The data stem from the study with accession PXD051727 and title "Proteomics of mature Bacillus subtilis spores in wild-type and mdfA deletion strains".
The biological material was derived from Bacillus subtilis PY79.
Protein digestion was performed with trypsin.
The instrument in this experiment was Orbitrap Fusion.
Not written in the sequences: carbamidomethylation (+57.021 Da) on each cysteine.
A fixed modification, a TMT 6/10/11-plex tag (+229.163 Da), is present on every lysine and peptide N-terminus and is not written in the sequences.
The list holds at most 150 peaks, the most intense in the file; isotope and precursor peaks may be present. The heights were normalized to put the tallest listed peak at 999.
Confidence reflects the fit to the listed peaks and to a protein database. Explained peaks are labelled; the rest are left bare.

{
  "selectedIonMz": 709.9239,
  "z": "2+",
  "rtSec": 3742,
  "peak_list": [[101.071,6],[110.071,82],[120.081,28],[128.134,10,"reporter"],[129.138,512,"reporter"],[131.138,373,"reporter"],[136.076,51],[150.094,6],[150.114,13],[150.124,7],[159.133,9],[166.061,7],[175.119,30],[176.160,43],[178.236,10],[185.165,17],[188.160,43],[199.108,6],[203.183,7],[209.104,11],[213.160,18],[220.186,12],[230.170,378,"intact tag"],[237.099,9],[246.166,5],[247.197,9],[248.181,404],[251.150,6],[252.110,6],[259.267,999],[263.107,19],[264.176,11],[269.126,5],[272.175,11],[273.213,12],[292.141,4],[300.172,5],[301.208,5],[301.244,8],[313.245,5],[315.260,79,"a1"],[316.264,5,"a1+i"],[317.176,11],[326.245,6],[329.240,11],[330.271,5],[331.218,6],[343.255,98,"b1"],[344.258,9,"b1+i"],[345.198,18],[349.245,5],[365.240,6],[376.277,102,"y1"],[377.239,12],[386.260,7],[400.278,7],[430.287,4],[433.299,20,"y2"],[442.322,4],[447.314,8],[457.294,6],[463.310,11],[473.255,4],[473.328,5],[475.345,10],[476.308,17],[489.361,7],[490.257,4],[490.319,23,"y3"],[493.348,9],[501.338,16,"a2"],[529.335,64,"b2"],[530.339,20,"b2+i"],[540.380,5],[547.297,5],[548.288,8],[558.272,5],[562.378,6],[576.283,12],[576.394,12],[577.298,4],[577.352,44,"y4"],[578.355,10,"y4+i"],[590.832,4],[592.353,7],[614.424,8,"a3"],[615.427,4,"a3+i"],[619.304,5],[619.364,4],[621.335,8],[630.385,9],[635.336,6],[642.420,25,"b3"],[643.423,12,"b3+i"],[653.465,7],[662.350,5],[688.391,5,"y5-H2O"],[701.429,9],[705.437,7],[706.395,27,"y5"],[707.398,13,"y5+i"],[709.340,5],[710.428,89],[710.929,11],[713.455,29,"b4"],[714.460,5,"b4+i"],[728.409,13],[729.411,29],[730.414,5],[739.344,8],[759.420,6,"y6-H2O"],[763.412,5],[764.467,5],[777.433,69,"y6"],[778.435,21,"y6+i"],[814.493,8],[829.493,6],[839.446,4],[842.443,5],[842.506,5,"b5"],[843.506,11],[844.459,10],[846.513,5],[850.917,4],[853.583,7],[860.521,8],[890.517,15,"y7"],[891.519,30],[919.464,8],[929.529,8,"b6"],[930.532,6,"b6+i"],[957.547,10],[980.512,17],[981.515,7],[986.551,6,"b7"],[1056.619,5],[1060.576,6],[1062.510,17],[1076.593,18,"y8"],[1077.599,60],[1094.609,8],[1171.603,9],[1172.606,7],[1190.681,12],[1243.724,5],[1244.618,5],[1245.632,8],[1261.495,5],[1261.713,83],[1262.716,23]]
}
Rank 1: IWIAESGGK 0.99
Precursor error: -0.2 ppm
Bond coverage: 8 of 8
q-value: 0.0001
Protein match: Putative HTH-type DNA-binding domain-containing acetyltransferase YbfA (ybfA, O31443)
Protein's organism: Bacillus subtilis
Residues the ladder does not order: none